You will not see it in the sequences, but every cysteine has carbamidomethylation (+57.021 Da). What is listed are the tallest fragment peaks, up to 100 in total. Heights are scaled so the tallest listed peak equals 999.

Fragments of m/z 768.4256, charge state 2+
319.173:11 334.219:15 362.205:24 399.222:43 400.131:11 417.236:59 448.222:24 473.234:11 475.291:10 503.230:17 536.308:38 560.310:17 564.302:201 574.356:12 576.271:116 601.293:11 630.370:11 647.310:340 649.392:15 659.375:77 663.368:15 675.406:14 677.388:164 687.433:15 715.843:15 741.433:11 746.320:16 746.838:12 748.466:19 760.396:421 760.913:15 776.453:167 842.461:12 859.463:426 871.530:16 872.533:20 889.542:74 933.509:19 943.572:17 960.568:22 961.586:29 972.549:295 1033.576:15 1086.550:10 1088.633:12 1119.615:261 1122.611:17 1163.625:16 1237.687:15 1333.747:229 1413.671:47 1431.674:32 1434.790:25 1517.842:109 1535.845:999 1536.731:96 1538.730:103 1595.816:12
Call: TTK(hib)FIVLAQEGSR [90%]
Formula: C68H114N18O22
Calculated monoisotopic mass: 1534.8355 Da
Mass error: +0.7 ppm
Share of listed intensity explained: 84%
Bond coverage: 10 of 12
Source protein: Myosin light chain kinase, smooth muscle (Mylk, Q6PDN3)
Residues: 1162-1174
Residues the ladder does not order: G11-R13
Peaks accounted for: 1535.85 is p; 859.46 is y8; 760.40 is y7; 647.31 is y6; 972.55 is y9; 1119.62 is y10; 1333.75 is y11; 564.30 is b4; 776.45 is b6; 677.39 is b5; 576.27 is y5; 659.38 is b5-H2O; 889.54 is b7; 417.24 is b3; 399.22 is b3-H2O; 536.31 is b9-NH3²⁺; 1434.79 is y12; 448.22 is y4; 362.21 is int(K(hib)F); 960.57 is b8; 560.31 is y10²⁺; 871.53 is b7-H2O; 649.39 is a5; 574.36 is int(K(hib)FIV); 1088.63 is b9; 319.17 is y3; 475.29 is int(K(hib)FI)

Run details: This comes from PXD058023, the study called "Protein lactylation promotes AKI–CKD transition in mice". Taxonomy: Mus musculus. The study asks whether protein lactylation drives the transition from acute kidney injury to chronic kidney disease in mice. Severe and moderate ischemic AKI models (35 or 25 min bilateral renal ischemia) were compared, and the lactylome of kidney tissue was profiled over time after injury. Experimental condition: material: kidney. Peptides were generated by digestion with trypsin. The instrument used was timsTOF Pro. Peaks come from MaxQuant's processed lists, in which most multiply charged fragments are given as 1+.